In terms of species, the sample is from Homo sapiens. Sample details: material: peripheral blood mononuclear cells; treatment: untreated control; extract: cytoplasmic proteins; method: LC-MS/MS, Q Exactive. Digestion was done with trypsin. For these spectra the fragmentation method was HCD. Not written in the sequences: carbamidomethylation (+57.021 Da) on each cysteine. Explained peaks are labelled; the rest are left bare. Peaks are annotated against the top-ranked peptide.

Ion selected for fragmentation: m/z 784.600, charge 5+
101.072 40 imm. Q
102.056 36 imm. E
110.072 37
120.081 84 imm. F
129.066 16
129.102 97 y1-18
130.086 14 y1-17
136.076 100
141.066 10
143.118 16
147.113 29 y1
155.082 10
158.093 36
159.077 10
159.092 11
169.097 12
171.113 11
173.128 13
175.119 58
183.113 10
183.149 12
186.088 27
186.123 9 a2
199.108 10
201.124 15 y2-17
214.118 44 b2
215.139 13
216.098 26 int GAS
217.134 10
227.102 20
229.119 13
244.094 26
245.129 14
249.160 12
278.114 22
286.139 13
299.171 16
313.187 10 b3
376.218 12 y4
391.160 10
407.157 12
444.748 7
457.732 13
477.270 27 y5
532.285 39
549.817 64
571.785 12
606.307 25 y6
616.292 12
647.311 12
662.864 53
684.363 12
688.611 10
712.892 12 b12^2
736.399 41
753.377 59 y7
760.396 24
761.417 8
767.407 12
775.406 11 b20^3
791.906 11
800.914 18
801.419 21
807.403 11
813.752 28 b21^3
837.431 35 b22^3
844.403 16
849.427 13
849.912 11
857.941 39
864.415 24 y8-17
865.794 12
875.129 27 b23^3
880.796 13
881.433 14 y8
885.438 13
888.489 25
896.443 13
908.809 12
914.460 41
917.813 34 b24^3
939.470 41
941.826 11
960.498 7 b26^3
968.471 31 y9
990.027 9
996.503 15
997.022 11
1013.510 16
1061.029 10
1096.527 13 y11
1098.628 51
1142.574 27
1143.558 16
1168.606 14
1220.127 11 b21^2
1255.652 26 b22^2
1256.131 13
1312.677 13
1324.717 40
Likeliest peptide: VNVDKVLERDQKLSELDDRADALQAGASQFETSAAK via the M+1 peak (0.45); else VNVDKVLERDQKLSELDDRADALQ(+0.98)AGASQFETSAAK (0.35); else VNVDKVLERDQ(+0.98)KLSELDDRADALQAGASQFETSAAK (0.10)